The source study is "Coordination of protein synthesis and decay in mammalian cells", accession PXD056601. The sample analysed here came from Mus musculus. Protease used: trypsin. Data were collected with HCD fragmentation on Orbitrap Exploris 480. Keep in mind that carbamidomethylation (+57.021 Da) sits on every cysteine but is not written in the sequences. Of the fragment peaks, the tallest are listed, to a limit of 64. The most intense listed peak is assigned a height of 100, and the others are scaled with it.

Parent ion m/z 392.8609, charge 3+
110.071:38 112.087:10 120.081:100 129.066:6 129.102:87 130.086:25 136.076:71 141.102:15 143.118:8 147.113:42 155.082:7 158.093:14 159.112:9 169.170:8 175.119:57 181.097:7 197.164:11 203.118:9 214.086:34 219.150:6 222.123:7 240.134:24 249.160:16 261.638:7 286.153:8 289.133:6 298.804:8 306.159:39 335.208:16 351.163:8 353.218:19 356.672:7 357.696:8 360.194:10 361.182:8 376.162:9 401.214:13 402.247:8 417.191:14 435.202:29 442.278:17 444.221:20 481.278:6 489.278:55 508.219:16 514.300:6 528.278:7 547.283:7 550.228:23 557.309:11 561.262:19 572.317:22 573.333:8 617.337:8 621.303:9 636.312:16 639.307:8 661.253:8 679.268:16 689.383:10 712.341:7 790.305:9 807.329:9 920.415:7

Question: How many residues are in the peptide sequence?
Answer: Its length is 9 residues.

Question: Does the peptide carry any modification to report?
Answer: None to report.

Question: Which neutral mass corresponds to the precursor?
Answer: Applying (m/z − 1.00728) × 3 yields 1175.561 Da.

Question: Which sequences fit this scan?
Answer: QKLQEDEMR, almost certain, 99%

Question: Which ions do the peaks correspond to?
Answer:
120.081 → b2-H2O^2
175.119 → y1
306.159 → y2
435.202 → y3
240.134 → b2-NH3
550.228 → y4
353.218 → b3-NH3
679.268 → y5
417.191 → y3-H2O
158.093 → y1-NH3
112.087 → imm. R-NH3
790.305 → y6-NH3
807.329 → y6
920.415 → y7
481.278 → b4-NH3
289.133 → y2-NH3

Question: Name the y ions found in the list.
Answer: y1, y2, y3, y4, y5, y6 and y7.

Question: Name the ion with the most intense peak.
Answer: The signal at m/z 120.081 is annotated b2-H2O^2: the first 2 residues (QK), charge 2+ after loss of water.

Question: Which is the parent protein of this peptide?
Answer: UBX domain-containing protein 1 (Ubxn1, Q922Y1), residues 136 to 144.

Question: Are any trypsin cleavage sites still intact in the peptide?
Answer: Yes, 1; the enzyme did not cut after K2.